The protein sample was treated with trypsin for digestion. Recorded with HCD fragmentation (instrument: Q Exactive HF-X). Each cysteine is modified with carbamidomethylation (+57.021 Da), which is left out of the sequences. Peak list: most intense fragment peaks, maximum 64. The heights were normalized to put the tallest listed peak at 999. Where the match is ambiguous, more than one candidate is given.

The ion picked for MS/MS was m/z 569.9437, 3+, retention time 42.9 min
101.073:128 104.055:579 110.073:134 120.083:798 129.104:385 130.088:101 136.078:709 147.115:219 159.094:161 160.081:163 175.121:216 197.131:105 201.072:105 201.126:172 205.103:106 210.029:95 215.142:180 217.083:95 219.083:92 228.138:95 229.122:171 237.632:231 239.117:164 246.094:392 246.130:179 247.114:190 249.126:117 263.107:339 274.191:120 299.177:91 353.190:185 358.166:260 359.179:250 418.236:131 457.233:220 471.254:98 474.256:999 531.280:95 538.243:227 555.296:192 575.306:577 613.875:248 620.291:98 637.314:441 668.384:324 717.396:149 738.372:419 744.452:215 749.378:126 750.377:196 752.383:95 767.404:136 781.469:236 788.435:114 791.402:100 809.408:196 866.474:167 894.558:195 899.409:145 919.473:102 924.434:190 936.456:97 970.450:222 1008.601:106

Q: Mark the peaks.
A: 474.256 is y4, 120.083 is imm F, 136.078 is imm Y, 104.055 is imm M, 575.306 is y5, 637.314 is b6, 738.372 is y6, 263.107 is int FD, 237.632 is y4 2+, 538.243 is b5, 970.450 is b9, 457.233 is y4-NH3, 175.121 is y1, 809.408 is y7, 924.434 is y8, 239.117 is b2, 899.409 is b8, 110.073 is imm H, 101.073 is imm Q, 791.402 is y7-H2O, 620.291 is b6-NH3

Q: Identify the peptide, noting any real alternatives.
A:
#1 THNQGVFDAYTPAMR - 99%

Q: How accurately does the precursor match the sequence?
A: We calculate m/z 569.9351, so the error is +15.1 ppm.

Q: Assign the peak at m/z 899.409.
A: m/z 899.409 is labelled b8, which refers to the first 8 residues (THNQGVFD), charge 1+.

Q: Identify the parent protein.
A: Formate acetyltransferase (pflB, A0A2X0QM41, Brochothrix thermosphacta), residues 149 to 163; number of other genes with the same peptide: 1.

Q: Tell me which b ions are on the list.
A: b2, b5, b6, b8 and b9.